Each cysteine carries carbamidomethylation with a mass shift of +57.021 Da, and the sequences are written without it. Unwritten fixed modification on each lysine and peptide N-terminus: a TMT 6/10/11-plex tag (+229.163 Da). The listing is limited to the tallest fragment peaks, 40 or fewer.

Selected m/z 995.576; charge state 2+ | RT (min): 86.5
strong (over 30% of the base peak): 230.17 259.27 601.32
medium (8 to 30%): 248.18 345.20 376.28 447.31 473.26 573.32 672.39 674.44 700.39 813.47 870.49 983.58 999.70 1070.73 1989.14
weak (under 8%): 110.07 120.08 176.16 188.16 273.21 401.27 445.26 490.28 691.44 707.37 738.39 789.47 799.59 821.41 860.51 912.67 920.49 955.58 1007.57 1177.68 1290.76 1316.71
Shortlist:
1. DQQVLGLFADGGLAK 99%
Calculated monoisotopic mass: 1989.1301 Da | Share of listed intensity explained: 57% | Order not shown by the fragments: G11-L13
Fragment matches: 230.17: intact tag, 601.32: b3, 700.39: b4, 674.44: y5, 376.28: y1, 870.49: b6, 447.31: y2, 473.26: b2, 345.20: b1, 813.47: b5, 573.32: a3, 672.39: a4, 983.58: b7, 1177.68: y10, 1007.57: y8, 860.51: y7, 789.47: y6, 1290.76: y11, 445.26: a2, 1316.71: b10, 955.58: a7, 120.08: F immonium

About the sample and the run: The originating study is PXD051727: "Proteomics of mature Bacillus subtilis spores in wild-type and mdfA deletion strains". Biological source: Bacillus subtilis PY79. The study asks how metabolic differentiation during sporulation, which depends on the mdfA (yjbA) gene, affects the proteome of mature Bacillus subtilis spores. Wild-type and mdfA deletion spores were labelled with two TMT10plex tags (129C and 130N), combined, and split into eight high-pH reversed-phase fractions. Digestion protease: trypsin. These spectra were measured on Orbitrap Fusion.